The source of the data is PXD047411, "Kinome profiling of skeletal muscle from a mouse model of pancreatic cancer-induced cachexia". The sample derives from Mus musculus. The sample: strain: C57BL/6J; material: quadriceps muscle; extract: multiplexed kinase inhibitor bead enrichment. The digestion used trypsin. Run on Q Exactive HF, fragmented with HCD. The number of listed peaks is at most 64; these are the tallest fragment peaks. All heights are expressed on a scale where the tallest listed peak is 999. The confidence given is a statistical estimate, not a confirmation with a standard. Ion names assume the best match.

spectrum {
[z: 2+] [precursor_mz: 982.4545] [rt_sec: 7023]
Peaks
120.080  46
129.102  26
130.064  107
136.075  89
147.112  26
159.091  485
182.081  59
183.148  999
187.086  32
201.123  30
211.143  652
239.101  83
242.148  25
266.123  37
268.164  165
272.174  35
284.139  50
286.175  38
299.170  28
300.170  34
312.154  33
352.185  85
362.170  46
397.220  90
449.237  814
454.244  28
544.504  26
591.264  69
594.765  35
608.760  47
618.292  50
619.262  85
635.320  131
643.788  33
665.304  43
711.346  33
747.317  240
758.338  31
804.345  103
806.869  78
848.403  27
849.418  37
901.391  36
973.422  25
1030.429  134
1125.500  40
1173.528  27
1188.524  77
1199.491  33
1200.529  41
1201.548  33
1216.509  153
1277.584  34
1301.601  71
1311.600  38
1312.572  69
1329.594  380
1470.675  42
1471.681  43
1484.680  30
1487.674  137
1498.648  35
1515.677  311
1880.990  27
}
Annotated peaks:
* 183.148 = internal-PI-CO
* 449.237 = y(4)+
* 211.143 = internal-PI
* 159.091 = immonium W
* 1329.594 = b(11)+
* 1515.677 = b(12)+
* 747.317 = b(6)+
* 268.164 = internal-PIG
* 1216.509 = b(10)+
* 1487.674 = a(12)+
* 1030.429 = b(9)+
* 635.320 = y(5)+
* 804.345 = b(7)+
* 397.220 = internal-LWP
* 136.075 = immonium Y
* 619.262 = b(5)+
* 352.185 = y(3)+
* 239.101 = y(2)+
* 806.869 = b(13)++
* 1188.524 = a(10)+
* 1301.601 = a(11)+
* 591.264 = a(5)+
* 1312.572 = b(11)-NH3+
* 182.081 = y(1)+
* 284.139 = internal-WP
* 608.760 = b(10)++
* 120.080 = immonium F
* 665.304 = b(11)++
* 1311.600 = b(11)-H2O+
* 266.123 = internal-HQ
* 901.391 = b(8)+
* 1498.648 = b(12)-NH3+
* 272.174 = internal-WL-CO
* 300.170 = internal-WL
* 1199.491 = b(10)-NH3+
* 187.086 = b(2)-H2O+
* 758.338 = b(12)++
* 454.244 = internal-WPIG
Top candidate: GFNYHQGPEWLWPIGY
Chance of being right: 0.99
Also possible: none
Monoisotopic mass: 1962.9053 Da | Mass error: -5.5 ppm | Share of listed intensity explained: 87% | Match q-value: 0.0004 | Precursor neutral mass: 1962.894 Da | Peptide ends: one end was not made by the enzyme | Stretches of unproven order: G1-H5